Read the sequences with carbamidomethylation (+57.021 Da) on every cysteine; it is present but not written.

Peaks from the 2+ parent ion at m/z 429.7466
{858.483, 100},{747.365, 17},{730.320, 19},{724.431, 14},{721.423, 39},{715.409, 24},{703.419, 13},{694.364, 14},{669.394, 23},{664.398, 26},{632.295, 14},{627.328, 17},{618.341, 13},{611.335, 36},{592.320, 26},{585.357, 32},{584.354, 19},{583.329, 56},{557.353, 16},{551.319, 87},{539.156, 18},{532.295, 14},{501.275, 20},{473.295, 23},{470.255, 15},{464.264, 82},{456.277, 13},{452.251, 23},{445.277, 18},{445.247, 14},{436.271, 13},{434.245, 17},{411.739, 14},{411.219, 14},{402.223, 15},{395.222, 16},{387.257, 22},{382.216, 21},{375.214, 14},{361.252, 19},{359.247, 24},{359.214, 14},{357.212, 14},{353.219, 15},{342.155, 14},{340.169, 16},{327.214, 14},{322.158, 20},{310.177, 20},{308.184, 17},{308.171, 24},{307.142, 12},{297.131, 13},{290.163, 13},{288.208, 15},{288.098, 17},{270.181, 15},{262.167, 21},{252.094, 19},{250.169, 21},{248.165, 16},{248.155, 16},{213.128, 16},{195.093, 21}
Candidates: {"HGIVGFTK": "99%"}
Chemical formula: C40H63N11O10; Theoretical neutral mass: 857.4759 Da; Mass error: +3.2 ppm; Share of listed intensity explained: 37%; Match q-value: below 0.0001; Taxon: Brucella abortus; Precursor neutral mass: 857.479 Da; Order not fixed by the main ion series: T7-K8
Peak annotations:
- 858.483: precursor
- 551.319: y5
- 464.264: b5
- 721.423: y7
- 611.335: b6
- 664.398: y6
- 308.171: b3
- 452.251: y4
- 434.245: y4-H2O
- 395.222: y3
- 248.165: y2
- 270.181: int. GIV
- 694.364: b7-H2O
- 290.163: b3-H2O
- 703.419: y7-H2O

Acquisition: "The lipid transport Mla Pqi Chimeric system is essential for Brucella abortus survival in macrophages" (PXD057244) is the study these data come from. The biological source of the sample is Brucella abortus. The study characterises Mpc, a lipid transport complex with homology to the Mla and Pqi systems, in Brucella abortus, looking at its roles in envelope stress tolerance, macrophage survival and outer membrane vesicle lipid composition. This proteomics dataset is a Strep-tag pull-down of MpcA from a strain carrying chromosomal MpcA-StrepTag, used to identify its interaction partners. Experimental condition: material: cell lysate; extract: Strep-tag affinity pull-down of MpcA (MagStrep XT beads). Proteolysis: trypsin. The instrument in this experiment was timsTOF Pro.